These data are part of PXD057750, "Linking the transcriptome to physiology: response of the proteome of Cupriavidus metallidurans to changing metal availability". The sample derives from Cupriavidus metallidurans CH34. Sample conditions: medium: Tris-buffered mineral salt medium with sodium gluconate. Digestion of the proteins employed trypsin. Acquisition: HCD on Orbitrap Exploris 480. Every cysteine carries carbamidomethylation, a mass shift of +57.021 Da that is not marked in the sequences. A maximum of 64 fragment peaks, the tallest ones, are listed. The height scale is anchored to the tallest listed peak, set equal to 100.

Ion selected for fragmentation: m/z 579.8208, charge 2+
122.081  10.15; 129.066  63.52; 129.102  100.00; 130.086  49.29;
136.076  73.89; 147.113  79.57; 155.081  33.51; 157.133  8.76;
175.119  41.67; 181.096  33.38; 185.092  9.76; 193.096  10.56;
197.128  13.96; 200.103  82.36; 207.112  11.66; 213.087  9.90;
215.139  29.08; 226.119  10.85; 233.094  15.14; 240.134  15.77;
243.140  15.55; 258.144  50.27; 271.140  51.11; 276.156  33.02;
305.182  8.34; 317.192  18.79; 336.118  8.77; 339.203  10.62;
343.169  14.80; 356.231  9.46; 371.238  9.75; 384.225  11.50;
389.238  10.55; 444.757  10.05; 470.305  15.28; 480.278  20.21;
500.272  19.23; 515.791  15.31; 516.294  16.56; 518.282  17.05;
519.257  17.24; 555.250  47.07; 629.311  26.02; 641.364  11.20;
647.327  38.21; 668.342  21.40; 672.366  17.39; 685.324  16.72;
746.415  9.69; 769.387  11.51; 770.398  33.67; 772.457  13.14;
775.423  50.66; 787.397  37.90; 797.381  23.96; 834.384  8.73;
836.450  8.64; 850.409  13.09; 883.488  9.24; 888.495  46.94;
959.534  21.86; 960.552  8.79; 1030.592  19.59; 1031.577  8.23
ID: GAAALKEEIEK
Assignment confidence: high, 99%
Formula: C50H87N13O18
Calculated mass: 1157.6292 Da
Matched intensity: 56%
Protein match: Chaperone protein ClpB (clpB, Q1LLY8)
Position in protein: 470-480
Protein's organism: Cupriavidus metallidurans
Marked peaks:
147.113 y1
276.156 y2
389.238 y3
518.282 y4
647.327 y5
775.423 y6
888.495 y7
444.757 y7(2+)
959.534 y8
480.278 y8(2+)
1030.592 y9
515.791 y9(2+)
129.066 b2
200.103 b3
271.140 b4
384.225 b5
641.364 b7
770.398 b8
883.488 b9
129.102 y1-18
130.086 y1-17
258.144 y2-18
500.272 y4-18
629.311 y5-18
356.231 a5
516.294 y9(2+) M+1